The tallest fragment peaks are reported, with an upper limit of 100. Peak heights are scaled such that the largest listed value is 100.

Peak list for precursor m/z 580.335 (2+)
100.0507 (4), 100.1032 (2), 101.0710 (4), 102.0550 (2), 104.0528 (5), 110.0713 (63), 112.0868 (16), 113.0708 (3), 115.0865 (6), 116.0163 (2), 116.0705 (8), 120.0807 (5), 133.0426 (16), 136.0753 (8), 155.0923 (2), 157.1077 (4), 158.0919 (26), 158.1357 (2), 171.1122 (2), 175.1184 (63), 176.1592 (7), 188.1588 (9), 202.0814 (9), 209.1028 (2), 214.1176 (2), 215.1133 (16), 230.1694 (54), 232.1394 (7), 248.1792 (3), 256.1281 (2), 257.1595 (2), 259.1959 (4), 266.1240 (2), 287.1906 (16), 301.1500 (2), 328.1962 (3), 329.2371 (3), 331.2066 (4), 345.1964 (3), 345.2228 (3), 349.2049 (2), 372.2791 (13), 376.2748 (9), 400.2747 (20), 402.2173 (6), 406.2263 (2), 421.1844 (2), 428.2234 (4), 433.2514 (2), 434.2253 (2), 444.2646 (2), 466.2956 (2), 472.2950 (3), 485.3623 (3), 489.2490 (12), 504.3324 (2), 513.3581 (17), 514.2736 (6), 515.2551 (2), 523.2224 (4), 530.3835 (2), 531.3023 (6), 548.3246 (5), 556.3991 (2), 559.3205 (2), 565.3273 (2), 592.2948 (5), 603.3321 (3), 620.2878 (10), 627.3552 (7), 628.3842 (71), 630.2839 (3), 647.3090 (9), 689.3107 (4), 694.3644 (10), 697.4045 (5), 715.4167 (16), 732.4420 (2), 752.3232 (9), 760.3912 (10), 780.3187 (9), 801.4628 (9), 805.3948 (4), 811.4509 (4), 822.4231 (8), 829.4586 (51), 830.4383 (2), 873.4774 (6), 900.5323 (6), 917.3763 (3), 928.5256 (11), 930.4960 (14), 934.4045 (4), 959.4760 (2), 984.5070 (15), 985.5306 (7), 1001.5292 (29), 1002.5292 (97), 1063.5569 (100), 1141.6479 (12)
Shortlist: {"[+229.1629]-GLLDSNVGR": 0.99}
Formula: C46[13C]4H87N14[15N]O16
Monoisotopic mass: 1158.6560 Da
Explained intensity: 44%
Backbone bonds with an ion: 8 of 8
Protein match: Huntingtin (NEMVEDRAFT_v1g196942, A7RGU1)
Taxon: Nematostella vectensis
Precursor neutral mass: 1158.655 Da
Residues whose order the peaks leave open: none
Annotation: 628.3842 = b4 | 175.1184 = y1 | 230.1694 = intact tag | 829.4586 = b6 | 158.0919 = y1-NH3 | 400.2747 = b2 | 513.3581 = b3 | 287.1906 = b1 | 715.4167 = b5 | 112.0868 = immonium R-NH3 | 215.1133 = y2-NH3 | 372.2791 = a2 | 928.5256 = b7 | 760.3912 = y7 | 801.4628 = a6 | 647.3090 = y6 | 232.1394 = y2 | 873.4774 = y8 | 900.5323 = a7 | 514.2736 = y5-H2O | 697.4045 = b5-H2O | 331.2066 = y3 | 428.2234 = y4-NH3 | 811.4509 = b6-H2O | 157.1077 = y1-H2O | 259.1959 = a1 | 630.2839 = y6-NH3 | 485.3623 = a3 | 301.1500 = internal-SNV | 515.2551 = y5-NH3

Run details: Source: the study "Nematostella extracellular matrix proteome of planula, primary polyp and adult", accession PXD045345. Species of origin: Nematostella vectensis. Recorded for this sample: material: decellularized mesoglea (extracellular matrix). Proteolytic enzyme: trypsin. Instrument | Q Exactive.